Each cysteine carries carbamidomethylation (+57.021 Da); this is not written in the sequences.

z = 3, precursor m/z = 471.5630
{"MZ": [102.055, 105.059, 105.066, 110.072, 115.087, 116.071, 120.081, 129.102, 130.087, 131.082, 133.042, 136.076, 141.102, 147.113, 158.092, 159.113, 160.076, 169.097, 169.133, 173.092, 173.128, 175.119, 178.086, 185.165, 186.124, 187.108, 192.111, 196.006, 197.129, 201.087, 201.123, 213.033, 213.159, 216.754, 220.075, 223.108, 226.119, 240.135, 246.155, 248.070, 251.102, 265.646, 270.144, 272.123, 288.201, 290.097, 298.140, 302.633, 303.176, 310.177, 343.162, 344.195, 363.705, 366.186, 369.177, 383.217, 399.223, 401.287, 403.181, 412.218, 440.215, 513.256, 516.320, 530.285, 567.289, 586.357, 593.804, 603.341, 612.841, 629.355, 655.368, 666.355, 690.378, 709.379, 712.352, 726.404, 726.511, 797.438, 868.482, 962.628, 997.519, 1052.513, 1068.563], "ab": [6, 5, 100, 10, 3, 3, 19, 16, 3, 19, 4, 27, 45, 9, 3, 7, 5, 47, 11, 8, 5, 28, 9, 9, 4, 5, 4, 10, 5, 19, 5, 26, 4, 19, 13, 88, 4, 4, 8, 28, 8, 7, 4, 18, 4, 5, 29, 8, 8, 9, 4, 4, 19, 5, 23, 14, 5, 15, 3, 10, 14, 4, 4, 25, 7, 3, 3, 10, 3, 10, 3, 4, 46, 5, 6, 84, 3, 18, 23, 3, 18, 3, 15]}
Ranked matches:
1) SCPAEAAPVFHAR - 0.99
Theoretical neutral mass: 1411.6667 Da | Precursor error: +0.4 ppm | Cleavages seen: 11 of 12 | Species: Echinococcus multilocularis | Measured neutral mass: 1411.667 Da | Residues the ladder does not order: S1-C2
Annotated peaks:
| m/z | ion |
|---|---|
| 175.119 | y1 |
| 246.155 | y2 |
| 383.217 | y3 |
| 192.111 | y3(2+) |
| 530.285 | y4 |
| 265.646 | y4(2+) |
| 629.355 | y5 |
| 726.404 | y6 |
| 363.705 | y6(2+) |
| 797.438 | y7 |
| 399.223 | y7(2+) |
| 868.482 | y8 |
| 997.519 | y9 |
| 1068.563 | y10 |
| 248.070 | b2 |
| 158.092 | y1-NH3 |
| 366.186 | y3-NH3 |
| 513.256 | y4-NH3 |
| 709.379 | y6-NH3 |
| 220.075 | a2 |
| 240.135 | internal AAP |
| 272.123 | internal AEA |
| 298.140 | internal PAE |
| 343.162 | internal AEAA |
| 344.195 | internal PVF |
| 369.177 | internal PAEA |
| 440.215 | internal PAEAA |
| 102.055 | E immonium |
| 110.072 | H immonium |
| 120.081 | F immonium |
| 133.042 | C(cam) immonium |

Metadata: Biological source: Echinococcus multilocularis. Experimental condition: material: metacestode vesicle tissue; method: nanoLC C18, Q Exactive, data-dependent label-free. Proteins were digested with trypsin. Fragmentation = HCD.